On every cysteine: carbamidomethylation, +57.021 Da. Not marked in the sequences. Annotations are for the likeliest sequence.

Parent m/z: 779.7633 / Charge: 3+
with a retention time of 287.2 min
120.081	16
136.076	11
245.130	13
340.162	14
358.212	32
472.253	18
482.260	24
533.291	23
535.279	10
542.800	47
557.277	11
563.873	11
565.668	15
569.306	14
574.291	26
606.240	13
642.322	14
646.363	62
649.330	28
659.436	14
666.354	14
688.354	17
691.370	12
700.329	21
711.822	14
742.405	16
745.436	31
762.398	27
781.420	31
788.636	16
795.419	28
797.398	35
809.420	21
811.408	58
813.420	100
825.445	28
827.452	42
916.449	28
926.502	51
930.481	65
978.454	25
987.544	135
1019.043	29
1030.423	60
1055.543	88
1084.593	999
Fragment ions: F immonium = 120.08, b2 = 245.13, internal-PGGQ = 340.16, b3 = 358.21, internal-LNFP = 472.25, internal-PAALE = 482.26, y4 = 533.29, y10^2+ = 542.80, b5 = 574.29, y5 = 646.36, y6 = 745.44, b8-H2O = 795.42, b8 = 813.42, y16-NH3^2+ = 825.45, b9 = 926.50, y9 = 987.54, b10 = 1055.54, y10 = 1084.59
Call: MLLTDPAALEVVPGGQVLNFPR
Conf.: 0.99
Chemical formula: C106H173N27O30S
Monoisotopic mass: 2336.2562 Da
Backbone bonds with an ion: 11 of 21
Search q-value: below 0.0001
Measured neutral mass: 2336.268 Da
Order not fixed by the main ion series: M1-L2, T4-D5, P6-A8, G14-Q16, N19-R22

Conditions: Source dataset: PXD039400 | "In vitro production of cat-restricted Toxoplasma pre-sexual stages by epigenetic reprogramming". The study's record names Homo sapiens and Toxoplasma gondii RH. Experimental condition: strain: RH AP2XII-1 mAID / AP2XI-2 mAID; material: infected human foreskin fibroblast cells; genotype: AP2XII-1 and AP2XI-2 conditional double knockdown (auxin-inducible degron); treatment: indole-3-acetic acid (AP2 depletion); time: 48 h; medium: DMEM with 10% fetal bovine serum. The protease here was trypsin. Note that the instrument was Q Exactive HF.